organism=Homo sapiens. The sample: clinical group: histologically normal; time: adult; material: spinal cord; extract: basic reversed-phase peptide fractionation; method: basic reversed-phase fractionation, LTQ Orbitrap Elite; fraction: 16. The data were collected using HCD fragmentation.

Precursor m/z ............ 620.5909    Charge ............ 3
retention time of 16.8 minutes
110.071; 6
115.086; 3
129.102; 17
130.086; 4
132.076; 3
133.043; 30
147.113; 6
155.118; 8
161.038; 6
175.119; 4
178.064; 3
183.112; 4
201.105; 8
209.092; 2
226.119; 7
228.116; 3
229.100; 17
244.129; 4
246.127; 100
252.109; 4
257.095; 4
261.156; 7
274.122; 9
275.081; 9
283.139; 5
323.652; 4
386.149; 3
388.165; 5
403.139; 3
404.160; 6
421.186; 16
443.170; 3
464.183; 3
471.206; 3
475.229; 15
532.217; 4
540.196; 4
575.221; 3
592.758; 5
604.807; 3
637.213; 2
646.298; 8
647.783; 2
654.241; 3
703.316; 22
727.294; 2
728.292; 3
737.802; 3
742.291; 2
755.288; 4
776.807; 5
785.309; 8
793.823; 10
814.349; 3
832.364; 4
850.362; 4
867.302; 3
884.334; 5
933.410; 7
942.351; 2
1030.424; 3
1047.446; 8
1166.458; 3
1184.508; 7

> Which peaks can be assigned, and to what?
246.127 is a2, 133.043 is a1, 703.316 is y6, 129.102 is y1-H2O, 421.186 is y3, 793.823 is y13 2+, 274.122 is b2, 275.081 is internal NC[Carbamidomethyl], 646.298 is y5, 785.309 is y13-NH3 2+, 1047.446 is y9, 226.119 is internal PQ, 261.156 is y2, 1184.508 is y10, 933.410 is y8, 110.071 is Imm-H, 404.160 is y3-NH3, 147.113 is y1, 388.165 is b3, 283.139 is internal GPQ, 592.758 is y10 2+, 832.364 is y7, 540.196 is internal NC[Carbamidomethyl]QH, 532.217 is y4-NH3, 850.362 is y14 2+, 252.109 is internal HN, 323.652 is y5 2+, 244.129 is y2-NH3, 130.086 is y1-NH3, 386.149 is internal PQC[Carbamidomethyl], 814.349 is y7-H2O, 403.139 is internal NC[Carbamidomethyl]Q, 443.170 is internal GPQC[Carbamidomethyl], 1030.424 is y9-NH3, 464.183 is b7 2+, 728.292 is y12-NH3 2+, 647.783 is y11-H2O 2+

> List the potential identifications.
#1 C[Carbamidomethyl]LNC[Carbamidomethyl]QHNTEGPQC[Carbamidomethyl]NK (0.99)

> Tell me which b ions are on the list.
b2, b3 and b7.

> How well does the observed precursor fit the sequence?
The calculated m/z equals 620.5909; accordingly, the error equals 0.0 ppm.

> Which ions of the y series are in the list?
y1, y2, y3, y5, y6, y7, y8, y9, y10, y13 and y14.